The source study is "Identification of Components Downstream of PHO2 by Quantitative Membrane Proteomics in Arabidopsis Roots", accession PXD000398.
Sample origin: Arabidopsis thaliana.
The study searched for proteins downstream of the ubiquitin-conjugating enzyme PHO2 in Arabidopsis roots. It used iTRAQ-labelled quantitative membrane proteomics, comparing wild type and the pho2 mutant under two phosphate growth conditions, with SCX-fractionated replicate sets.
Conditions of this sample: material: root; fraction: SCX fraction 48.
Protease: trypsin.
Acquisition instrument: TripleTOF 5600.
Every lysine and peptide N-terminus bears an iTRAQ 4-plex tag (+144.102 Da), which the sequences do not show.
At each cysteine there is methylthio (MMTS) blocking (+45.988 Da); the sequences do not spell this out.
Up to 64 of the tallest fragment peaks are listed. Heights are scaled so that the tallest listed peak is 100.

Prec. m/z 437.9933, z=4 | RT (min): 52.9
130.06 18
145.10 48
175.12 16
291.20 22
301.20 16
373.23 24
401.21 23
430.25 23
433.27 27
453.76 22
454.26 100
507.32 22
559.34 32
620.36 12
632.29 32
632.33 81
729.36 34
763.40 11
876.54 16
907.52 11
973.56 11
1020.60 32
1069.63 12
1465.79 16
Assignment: VWSDPLSFKPER
Est. probability: 0.90
PTMs: only the fixed ones
Elemental formula: C76[13C]6H125N19[15N]2O21
Theoretical neutral mass: 1747.9501 Da
Bond coverage: 5 of 11
Order not shown by the fragments: V1-D4, S7-K9, P10-E11
Identified fragments: 175.12 [y1+], 373.23 [y8+++], 401.21 [y3+], 454.26 [y6++], 632.33 [b4+], 729.36 [b5+], 907.52 [y6+], 1020.60 [y7+]